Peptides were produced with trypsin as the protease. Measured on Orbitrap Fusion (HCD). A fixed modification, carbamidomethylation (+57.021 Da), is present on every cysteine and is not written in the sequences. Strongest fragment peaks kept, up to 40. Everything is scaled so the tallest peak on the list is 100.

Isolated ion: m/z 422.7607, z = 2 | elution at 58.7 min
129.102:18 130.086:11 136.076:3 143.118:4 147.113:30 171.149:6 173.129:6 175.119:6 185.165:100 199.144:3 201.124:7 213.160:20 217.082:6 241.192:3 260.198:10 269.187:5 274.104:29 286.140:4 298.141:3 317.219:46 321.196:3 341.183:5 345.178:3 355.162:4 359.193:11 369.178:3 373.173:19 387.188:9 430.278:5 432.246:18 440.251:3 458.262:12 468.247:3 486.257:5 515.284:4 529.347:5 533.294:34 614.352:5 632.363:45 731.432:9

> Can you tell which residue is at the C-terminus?
K, that is, lysine.

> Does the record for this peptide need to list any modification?
No, nothing to report.

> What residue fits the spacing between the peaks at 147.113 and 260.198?
The two peaks differ by 113.085; this matches leucine or isoleucine (L/I), residue mass 113.084.

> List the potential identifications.
LVVTDGLK
Posterior probability: 0.99

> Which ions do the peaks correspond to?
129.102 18 y1-H2O
130.086 11 y1-NH3
136.076 3 n/a
143.118 4 n/a
147.113 30 y1
171.149 6 internal-VV-CO
173.129 6 internal-VT-CO
175.119 6 n/a
185.165 100 a2
199.144 3 internal-VV
201.124 7 internal-VT
213.160 20 b2
217.082 6 internal-TD
241.192 3 n/a
260.198 10 y2
269.187 5 n/a
274.104 29 internal-TDG
286.140 4 internal-DGL
298.141 3 n/a
317.219 46 y3
321.196 3 n/a
341.183 5 n/a
345.178 3 n/a
355.162 4 n/a
359.193 11 n/a
369.178 3 n/a
373.173 19 internal-VTDG
387.188 9 internal-TDGL
430.278 5 n/a
432.246 18 y4
440.251 3 n/a
458.262 12 n/a
468.247 3 n/a
486.257 5 n/a
515.284 4 y5-H2O
529.347 5 n/a
533.294 34 y5
614.352 5 y6-H2O
632.363 45 y6
731.432 9 y7

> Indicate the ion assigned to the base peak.
The m/z 185.165 peak is a2, meaning the first 2 residues (LV), charge 1+, minus CO.

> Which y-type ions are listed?
y1, y2, y3, y4, y5, y6 and y7.